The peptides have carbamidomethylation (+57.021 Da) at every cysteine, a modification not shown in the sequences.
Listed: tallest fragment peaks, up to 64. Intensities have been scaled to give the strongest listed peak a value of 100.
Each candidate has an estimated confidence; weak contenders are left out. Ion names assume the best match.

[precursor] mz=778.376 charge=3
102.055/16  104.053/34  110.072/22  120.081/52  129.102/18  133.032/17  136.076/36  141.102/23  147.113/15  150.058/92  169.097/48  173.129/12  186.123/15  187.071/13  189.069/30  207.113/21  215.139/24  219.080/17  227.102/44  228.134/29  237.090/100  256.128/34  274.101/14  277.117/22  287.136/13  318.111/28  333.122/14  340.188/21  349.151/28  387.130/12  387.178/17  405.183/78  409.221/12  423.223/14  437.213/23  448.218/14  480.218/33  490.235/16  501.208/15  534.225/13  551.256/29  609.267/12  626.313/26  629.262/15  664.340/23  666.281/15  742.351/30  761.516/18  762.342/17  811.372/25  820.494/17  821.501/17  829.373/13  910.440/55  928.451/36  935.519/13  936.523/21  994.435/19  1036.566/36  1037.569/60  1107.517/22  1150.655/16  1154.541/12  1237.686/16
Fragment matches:
102.055	imm(E)
104.053	imm(M)
110.072	imm(H)
120.081	imm(F)
136.076	imm(Y)
141.102	internal-PA-CO
150.058	y1+
169.097	internal-PA
207.113	a2+
215.139	internal-IT
219.080	y2-H2O+
227.102	internal-PE
237.090	y2+
256.128	internal-PAS
277.117	internal-FE
287.136	internal-TNA
340.188	internal-PEI
405.183	y4+
501.208	b4+
534.225	y5+
626.313	internal-PEITNA
629.262	b5+
742.351	b6+
762.342	y7-H2O+
811.372	b7-H2O+
829.373	b7+
910.440	b8-H2O+
928.451	b8+
1154.541	b10+
Top candidate: AYHEQLSVPEITNAVFEPASM (near certain)
Calculated mass: 2332.1045 Da | Explained intensity: 57% | Measured neutral mass: 2332.106 Da | Residues the ladder does not order: A1-E4, P9-E10, I11-F16, P18-A19

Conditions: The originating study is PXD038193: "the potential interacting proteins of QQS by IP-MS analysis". The sample is from Arabidopsis thaliana. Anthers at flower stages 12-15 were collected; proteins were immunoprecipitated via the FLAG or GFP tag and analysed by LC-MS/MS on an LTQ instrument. Conditions of this sample: material: anthers; time: flower stage 12-15; genotype: wild type; extract: anti-FLAG immunoprecipitation. The peptides come from proteins digested with trypsin. Fragmentation was carried out by HCD, with LTQ as the instrument.